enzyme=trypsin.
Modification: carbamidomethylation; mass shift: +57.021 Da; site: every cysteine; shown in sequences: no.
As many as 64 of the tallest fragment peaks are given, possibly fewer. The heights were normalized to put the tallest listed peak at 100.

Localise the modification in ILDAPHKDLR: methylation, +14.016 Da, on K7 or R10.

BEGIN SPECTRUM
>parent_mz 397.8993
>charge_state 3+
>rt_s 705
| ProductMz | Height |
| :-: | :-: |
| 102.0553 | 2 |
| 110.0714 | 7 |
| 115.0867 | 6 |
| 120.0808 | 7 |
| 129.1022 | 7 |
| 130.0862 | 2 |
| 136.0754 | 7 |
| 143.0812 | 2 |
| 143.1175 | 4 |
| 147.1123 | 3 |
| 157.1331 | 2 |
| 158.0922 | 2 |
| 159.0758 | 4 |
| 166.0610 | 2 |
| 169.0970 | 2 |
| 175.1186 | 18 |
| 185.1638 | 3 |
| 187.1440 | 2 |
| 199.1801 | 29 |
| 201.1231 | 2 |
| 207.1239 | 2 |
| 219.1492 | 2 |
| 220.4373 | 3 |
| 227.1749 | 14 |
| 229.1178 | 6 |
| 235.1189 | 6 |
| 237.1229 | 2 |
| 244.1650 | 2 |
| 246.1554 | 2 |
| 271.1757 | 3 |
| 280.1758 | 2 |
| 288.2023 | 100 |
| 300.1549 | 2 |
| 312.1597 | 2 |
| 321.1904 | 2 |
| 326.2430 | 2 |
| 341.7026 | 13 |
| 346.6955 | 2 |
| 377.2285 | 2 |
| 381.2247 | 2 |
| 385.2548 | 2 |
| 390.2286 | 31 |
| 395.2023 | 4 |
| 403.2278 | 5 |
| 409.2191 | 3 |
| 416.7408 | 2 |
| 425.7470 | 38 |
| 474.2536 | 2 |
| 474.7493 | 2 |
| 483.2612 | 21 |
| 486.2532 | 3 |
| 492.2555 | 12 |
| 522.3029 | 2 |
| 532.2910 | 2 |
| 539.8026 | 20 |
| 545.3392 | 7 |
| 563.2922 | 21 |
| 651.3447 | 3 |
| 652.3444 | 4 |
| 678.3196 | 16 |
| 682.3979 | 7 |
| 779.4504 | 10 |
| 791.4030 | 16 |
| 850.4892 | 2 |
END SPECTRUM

Site assignment: K7 (ILDAPHK[Methyl]DLR). ion(s): y1 at 175.1186, y2 at 288.2023 and y3 at 403.2278 | fits: K7 | does not fit: R10.

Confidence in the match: fairly confident, 90%
Matched peaks: 175.1186 (y1), 288.2023 (y2), 403.2278 (y3), 545.3392 (y4), 682.3979 (y5), 341.7026 (y5^2), 779.4504 (y6), 390.2286 (y6^2), 850.4892 (y7), 425.7470 (y7^2), 483.2612 (y8^2), 539.8026 (y9^2), 227.1749 (b2), 158.0922 (y1-NH3), 271.1757 (y2-NH3), 381.2247 (y6-H2O^2), 416.7408 (y7-H2O^2), 474.2536 (y8-H2O^2), 474.7493 (y8-NH3^2), 199.1801 (a2), 169.0970 (internal-AP), 201.1231 (internal-LD-CO), 207.1239 (internal-PH-CO), 229.1178 (internal-LD), 235.1189 (internal-PH), 280.1758 (internal-HK[Methyl]), 300.1549 (internal-LDA), 377.2285 (internal-PHK[Methyl]), 395.2023 (internal-HK[Methyl]D), 492.2555 (internal-PHK[Methyl]D), 110.0714 (H immonium)